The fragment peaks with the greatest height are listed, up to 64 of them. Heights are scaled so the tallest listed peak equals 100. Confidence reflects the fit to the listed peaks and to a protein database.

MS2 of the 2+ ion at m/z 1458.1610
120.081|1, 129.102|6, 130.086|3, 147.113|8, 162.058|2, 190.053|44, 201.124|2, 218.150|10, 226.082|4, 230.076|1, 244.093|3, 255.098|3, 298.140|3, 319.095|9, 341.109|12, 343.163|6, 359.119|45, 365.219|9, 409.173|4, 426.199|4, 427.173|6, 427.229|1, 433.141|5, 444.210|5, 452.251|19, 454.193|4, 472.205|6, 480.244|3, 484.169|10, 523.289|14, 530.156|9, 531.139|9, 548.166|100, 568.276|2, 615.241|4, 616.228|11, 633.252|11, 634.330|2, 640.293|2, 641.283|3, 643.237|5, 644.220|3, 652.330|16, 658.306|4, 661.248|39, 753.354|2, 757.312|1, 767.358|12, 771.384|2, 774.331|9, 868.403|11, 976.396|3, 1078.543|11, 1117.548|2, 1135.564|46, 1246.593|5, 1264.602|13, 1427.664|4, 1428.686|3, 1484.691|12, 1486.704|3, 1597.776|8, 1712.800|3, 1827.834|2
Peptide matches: {"[Acetyl]-M[Oxidation]ENDILDSLNDLGYEGPLTDEASFAK": "very strong, 99%"}
Modified residues: acetylation on the N-terminus and oxidation on M1; Elemental formula: C125H191N29O49S; Error: +0.3 ppm; Matched intensity: 89%; Backbone bonds with an ion: 22 of 25; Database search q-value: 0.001; Neutral mass: 2914.307 Da
Annotation:
147.113,y1
218.150,y2
365.219,y3
452.251,y4
523.289,y5
652.330,y6
767.358,y7
868.403,y8
1078.543,y10
1135.564,y11
1264.602,y12
1427.664,y13
1484.691,y14
1597.776,y15
1712.800,y16
190.053,b1
319.095,b2
433.141,b3
548.166,b4
661.248,b5
774.331,b6
976.396,b8
129.102,y1-H2O
130.086,y1-NH3
201.124,y2-NH3
1117.548,y11-H2O
1246.593,y12-H2O
255.098,b2-CH4SO
484.169,b4-CH4SO
530.156,b4-H2O
531.139,b4-NH3
643.237,b5-H2O
644.220,b5-NH3
757.312,b6-NH3
162.058,a1
633.252,a5
226.082,int EN-H2O
230.076,int ND
244.093,int EN
341.109,int END-H2O
343.163,int NDI
359.119,int END
472.205,int ENDI
120.081,immonium F

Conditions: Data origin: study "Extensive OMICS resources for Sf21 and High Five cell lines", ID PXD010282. Species listed for the study: Spodoptera frugiperda and Trichoplusia ni. Sample details: strain: Sf21; material: cells; extract: tryptic peptides, high pH reversed-phase prefractionated; method: MaxQuant Andromeda peak list, HCD FTMS. For digestion, trypsin was used. Fragment m/z values are singly charged equivalents where a charge could be assigned, and as recorded otherwise.